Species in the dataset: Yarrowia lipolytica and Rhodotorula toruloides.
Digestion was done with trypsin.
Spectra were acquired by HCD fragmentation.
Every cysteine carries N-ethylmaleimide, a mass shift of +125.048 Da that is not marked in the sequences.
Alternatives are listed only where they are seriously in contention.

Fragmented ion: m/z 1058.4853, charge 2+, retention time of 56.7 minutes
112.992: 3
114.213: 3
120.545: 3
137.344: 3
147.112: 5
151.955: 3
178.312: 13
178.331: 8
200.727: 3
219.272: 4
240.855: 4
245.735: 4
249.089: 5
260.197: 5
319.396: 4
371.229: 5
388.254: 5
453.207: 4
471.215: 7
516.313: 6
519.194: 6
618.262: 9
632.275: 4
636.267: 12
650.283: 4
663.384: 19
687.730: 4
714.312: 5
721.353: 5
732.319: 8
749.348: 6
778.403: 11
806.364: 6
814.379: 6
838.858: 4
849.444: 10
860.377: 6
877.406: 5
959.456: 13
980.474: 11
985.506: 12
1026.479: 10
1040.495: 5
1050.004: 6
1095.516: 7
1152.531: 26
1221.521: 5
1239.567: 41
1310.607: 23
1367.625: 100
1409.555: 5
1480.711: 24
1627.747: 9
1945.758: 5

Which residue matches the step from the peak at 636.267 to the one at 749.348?
Peak-to-peak difference 113.081; matches leucine or isoleucine (L/I), residue mass 113.084.

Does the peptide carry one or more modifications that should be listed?
Yes: oxidation on M6.

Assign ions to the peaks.
147.112: y1
260.197: y2
388.254: y3
516.313: y4
663.384: y5
778.403: y6
849.444: y7
980.474: y8
1095.516: y9
1152.531: y10
1239.567: y11
1310.607: y12
1367.625: y13
1480.711: y14
1627.747: y15
814.379: y15 2+
636.267: b6
749.348: b7
806.364: b8
877.406: b9
371.229: y3-NH3
471.215: b5-H2O
618.262: b6-H2O
732.319: b7-NH3
860.377: b9-NH3
721.353: a7
249.089: int TM(ox)

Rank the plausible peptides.
1) VSNSTM(ox)IGASGDMADFQQIK 0.99

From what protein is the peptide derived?
Proteasome subunit beta (RHTO0S_01e12948g, A0A061AEQ6, Rhodotorula toruloides), residues 90 to 109; it is shared, with other genes numbering 2.

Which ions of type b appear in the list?
b6, b7, b8 and b9.

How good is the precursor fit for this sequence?
Error in ppm: -2.5 (calculated m/z 1058.4879).

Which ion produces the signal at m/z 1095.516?
The annotation at m/z 1095.516 is y9, which stands for the last 9 residues (DMADFQQIK), charge 1+.